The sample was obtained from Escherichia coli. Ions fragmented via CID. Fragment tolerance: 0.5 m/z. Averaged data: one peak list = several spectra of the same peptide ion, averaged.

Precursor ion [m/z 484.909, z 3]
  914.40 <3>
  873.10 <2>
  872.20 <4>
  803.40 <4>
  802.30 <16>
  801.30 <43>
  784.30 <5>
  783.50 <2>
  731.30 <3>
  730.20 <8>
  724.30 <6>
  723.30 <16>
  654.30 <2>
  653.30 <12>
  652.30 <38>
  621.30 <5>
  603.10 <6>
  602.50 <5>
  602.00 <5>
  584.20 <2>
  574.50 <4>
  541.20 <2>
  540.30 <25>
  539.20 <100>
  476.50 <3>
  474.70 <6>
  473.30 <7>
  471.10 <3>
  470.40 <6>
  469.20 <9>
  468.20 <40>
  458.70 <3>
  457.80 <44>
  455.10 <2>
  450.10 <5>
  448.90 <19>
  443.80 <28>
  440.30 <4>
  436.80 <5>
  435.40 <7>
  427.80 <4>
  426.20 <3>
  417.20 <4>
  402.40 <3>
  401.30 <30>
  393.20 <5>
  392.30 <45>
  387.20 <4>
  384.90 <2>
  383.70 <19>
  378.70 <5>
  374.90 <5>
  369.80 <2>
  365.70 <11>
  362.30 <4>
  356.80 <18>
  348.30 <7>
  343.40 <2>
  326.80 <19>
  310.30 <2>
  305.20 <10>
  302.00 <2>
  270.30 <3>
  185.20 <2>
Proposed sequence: TFHSEQAIAYGTK (prob. 0.99)
Calculated monoisotopic mass: 1451.7045 Da
Bond coverage: 7 of 12
Species: Escherichia coli
Labelled peaks: y3 (305.20), y6 2+ (326.80), b6-H2O 2+ (356.80), y7 2+ (362.30), b6 2+ (365.70), b7-H2O 2+ (392.30), b7 2+ (401.30), y8 2+ (426.20), b8-H2O 2+ (448.90), b8 2+ (457.80), y4 (468.20), y4 isotope (469.20), b4 (473.30), y5 (539.20), y5 isotope (540.30), b5-H2O (584.20), y6 (652.30), y6 isotope (653.30), y7 (723.30), y7 isotope (724.30), b6 (730.20), b6 isotope (731.30), b7-NH3 (784.30), b7 (801.30), b7 isotope (802.30), b8 (914.40)